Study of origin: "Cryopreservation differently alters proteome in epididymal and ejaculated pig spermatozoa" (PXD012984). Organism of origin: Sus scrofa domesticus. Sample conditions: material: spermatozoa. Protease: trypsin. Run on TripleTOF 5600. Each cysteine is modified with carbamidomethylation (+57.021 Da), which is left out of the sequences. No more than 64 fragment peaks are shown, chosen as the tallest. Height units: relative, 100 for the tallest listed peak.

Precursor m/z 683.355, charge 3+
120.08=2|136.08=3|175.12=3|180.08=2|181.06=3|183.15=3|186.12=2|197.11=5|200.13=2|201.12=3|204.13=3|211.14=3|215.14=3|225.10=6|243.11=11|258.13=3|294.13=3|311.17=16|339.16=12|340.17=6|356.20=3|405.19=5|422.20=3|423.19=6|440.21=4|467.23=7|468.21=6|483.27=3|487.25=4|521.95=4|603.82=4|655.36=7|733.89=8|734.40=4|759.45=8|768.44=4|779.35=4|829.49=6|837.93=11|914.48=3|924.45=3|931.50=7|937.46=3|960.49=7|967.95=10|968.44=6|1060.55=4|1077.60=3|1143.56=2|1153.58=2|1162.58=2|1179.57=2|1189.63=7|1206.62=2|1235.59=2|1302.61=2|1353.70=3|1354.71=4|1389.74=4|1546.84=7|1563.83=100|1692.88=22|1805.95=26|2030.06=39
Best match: QNLEPLFEQYINDLRR (99%)
Modifications: none
Molecular formula: C91H142N26O28
Theoretical neutral mass: 2047.0487 Da
Matched intensity: 58%
Bonds covered: 8 of 15
Neutral mass: 2047.043 Da
Order taken from the database: E8-R15
Fragment ions: immonium F = 120.08; immonium Y = 136.08; y1 = 175.12; int PL-28 = 183.15; int PL = 211.14; b2-18 = 225.10; b2 = 243.11; b3-17 = 339.16; b3 = 356.20; b4-18 = 467.23; b4-17 = 468.21; y9(2+) = 603.82; y5-18 = 655.36; y11(2+) = 733.89; y6-18 = 768.44; y13-18(2+) = 837.93; y7-18 = 931.50; b15(2+) = 937.46; y15(2+) = 960.49; y8-17 = 1060.55; y9 = 1206.62; y10 = 1353.70; y10 M+1 = 1354.71; y12 = 1563.83; y13 = 1692.88; y14 = 1805.95